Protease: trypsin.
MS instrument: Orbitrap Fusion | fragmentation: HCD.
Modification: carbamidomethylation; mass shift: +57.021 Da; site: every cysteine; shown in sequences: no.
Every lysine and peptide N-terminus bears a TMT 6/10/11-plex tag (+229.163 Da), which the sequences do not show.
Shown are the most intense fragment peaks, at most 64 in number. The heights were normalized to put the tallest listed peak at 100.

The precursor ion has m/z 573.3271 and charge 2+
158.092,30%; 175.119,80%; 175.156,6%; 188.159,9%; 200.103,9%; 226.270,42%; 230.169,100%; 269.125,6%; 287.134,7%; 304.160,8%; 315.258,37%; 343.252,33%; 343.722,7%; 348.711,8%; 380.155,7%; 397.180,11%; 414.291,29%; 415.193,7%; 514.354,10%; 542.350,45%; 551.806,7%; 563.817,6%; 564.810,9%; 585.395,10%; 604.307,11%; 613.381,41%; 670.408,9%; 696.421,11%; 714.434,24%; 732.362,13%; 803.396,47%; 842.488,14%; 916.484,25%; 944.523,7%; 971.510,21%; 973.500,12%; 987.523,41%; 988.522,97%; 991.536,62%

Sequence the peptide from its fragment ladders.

The precursor's neutral mass is 1144.640 Da, given m/z 573.3271 and charge 2+.

y ions: C-terminus first, starting mass water plus a proton (19.018):
y1 175.119: +156.101 = R
y2 304.160: +129.041 = E
y? 604.307: +300.147 = residues left unassigned
y? 732.362: +128.055 = Q
y? 803.396: +71.034 = A
Final y -> MH+: 342.25 = L/I with the terminal +229.16

b ladder, read from the N-terminal end, beginning with a proton (1.007):
b1 343.252: +342.245 = L/I with the terminal +229.16
b2 414.291: +71.039 = A
b3 542.350: +128.059 = Q
b4 613.381: +71.031 = A
b5 714.434: +101.053 = T
b6 842.488: +128.054 = Q
Delta (MH+ - H2O - last b): 285.15 = a mass that would fit E + R, or V + W

Peptide: LAQATQER | calculated mass: 1144.640 Da. The mass differences alone cannot distinguish L from I.

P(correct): 99%
Peak labels: 175.119 (y(1)), 304.160 (y(2)), 604.307 (y(5)), 732.362 (y(6)), 803.396 (y(7)), 343.252 (b(1)), 414.291 (b(2)), 542.350 (b(3)), 613.381 (b(4)), 714.434 (b(5)), 842.488 (b(6)), 158.092 (y(1)-NH3), 287.134 (y(2)-NH3), 415.193 (y(3)-NH3), 696.421 (b(5)-H2O), 315.258 (a(1)), 514.354 (a(3)), 585.395 (a(4)), 564.810 (parent-NH3++), 200.103 (internal AQ), 230.169 (cleaved tag)